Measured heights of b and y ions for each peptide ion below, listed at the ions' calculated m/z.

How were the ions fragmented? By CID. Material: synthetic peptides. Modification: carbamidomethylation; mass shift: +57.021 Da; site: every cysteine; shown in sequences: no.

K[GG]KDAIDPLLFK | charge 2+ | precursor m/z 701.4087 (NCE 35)
294.181 8 y2
371.240 10 b2
407.265 6 y3
441.738 3 b7++
486.267 4 b3
498.280 6 b8++
554.822 8 b9++
557.304 5 b4
580.340 6 y10++
617.402 100 y5
628.356 6 b10++
670.388 19 b5
732.429 6 y6
785.415 73 b6
845.513 5 y7
916.550 8 y8
995.552 6 b8
1031.577 20 y9
1108.636 14 b9
1159.672 2 y10
1255.704 4 b10

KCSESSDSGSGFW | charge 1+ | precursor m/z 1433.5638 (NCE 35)
505.208 3 b4
592.240 3 b5
640.273 2 y6
679.272 5 b6
755.299 1 y7
794.299 58 b7
842.332 2 y8
881.331 10 b8
929.364 6 y9
938.352 10 b9
1025.384 19 b10
1058.406 2 y10
1082.406 15 b11
1145.438 5 y11
1229.474 100 b12
1305.469 8 y12

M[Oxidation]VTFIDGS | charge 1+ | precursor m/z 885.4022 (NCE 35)
348.159 6 b3
391.182 4 y4
495.227 24 b4
538.251 17 y5
608.311 100 b5
639.298 35 y6
723.338 84 b6
738.367 1 y7
780.360 98 b7

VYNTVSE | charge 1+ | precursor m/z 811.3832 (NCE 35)
235.092 2 y2
334.161 1 y3
377.182 8 b3
435.209 2 y4
478.230 15 b4
549.251 20 y5
577.298 100 b5
664.330 11 b6

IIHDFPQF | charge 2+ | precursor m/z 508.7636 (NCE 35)
166.086 20 y1
227.175 9 b2
294.145 4 y2
362.195 4 b6++
364.234 2 b3
391.198 23 y3
395.680 3 y6++
426.224 100 b7++
452.222 1 y7++
479.261 4 b4
538.266 2 y4
626.330 28 b5
723.382 7 b6
790.352 2 y6
851.441 64 b7

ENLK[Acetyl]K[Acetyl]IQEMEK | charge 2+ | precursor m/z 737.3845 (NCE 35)
244.093 2 b2
276.155 7 y2
357.177 4 b3
407.196 18 y3
527.282 11 b4
536.238 40 y4
559.300 28 y8++
599.810 1 b9++
615.842 34 y9++
664.297 100 y5
672.863 3 y10++
697.388 14 b5
777.381 71 y6
810.472 19 b6
938.531 9 b7
947.487 92 y7
1067.573 7 b8
1117.592 20 y8
1198.614 6 b9
1230.676 5 y9
1327.656 10 b10

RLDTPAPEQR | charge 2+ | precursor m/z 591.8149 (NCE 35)
175.119 3 y1
270.192 6 b2
303.178 58 y2
385.219 88 b3
486.267 10 b4
513.764 2 y9++
529.273 6 y4
583.320 58 b5
600.310 2 y5
654.357 26 b6
697.363 19 y6
751.410 2 b7
798.410 100 y7
880.452 75 b8
913.437 6 y8
1008.511 10 b9
1026.521 7 y9